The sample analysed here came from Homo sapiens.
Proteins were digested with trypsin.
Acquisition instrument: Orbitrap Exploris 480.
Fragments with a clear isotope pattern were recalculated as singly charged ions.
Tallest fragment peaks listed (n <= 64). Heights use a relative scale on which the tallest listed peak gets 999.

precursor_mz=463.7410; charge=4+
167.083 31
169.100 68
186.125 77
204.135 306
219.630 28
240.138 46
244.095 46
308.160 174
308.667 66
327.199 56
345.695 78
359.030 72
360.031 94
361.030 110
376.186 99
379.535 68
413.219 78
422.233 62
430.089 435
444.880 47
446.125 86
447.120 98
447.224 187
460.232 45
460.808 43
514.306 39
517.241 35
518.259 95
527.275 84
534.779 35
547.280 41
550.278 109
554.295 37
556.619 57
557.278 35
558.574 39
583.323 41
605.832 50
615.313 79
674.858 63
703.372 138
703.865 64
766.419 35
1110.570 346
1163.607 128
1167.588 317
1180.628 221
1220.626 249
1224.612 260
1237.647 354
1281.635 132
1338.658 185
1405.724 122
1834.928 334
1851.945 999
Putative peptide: [Carbamidomethyl]-KKAEGGGGGGRPGAPAAGDGK
Est. probability: 0.40
Alternative assignments: K[Carbamidomethyl]KAEGGGGGGRPGAPAAGDGK (confidence 0.30); KK[Carbamidomethyl]AEGGGGGGRPGAPAAGDGK (confidence 0.15)
Source protein: Heterogeneous nuclear ribonucleoprotein U (HNRNPU, Q00839) | Protein's organism: Homo sapiens | Precursor neutral mass: 1850.935 Da
Fragment matches for the leading candidate: int(AP) (169.10) | b1 (186.13) | y2 (204.14) | int(EGG) (244.10) | y7 2+ (308.16) | y4 (376.19) | b14 3+ (413.22) | y5 (447.22) | b4 (514.31) | y6 (518.26) | y12 2+ (527.28) | y13-NH3 2+ (547.28) | b19 3+ (550.28) | b5-NH3 (554.30) | y7 (615.31) | b16 2+ (703.37) | y13 (1110.57) | y14 (1167.59) | b14-NH3 (1220.63) | y15 (1224.61) | b14 (1237.65) | y16 (1281.64) | y17 (1338.66) | b16 (1405.72) | p (1851.95)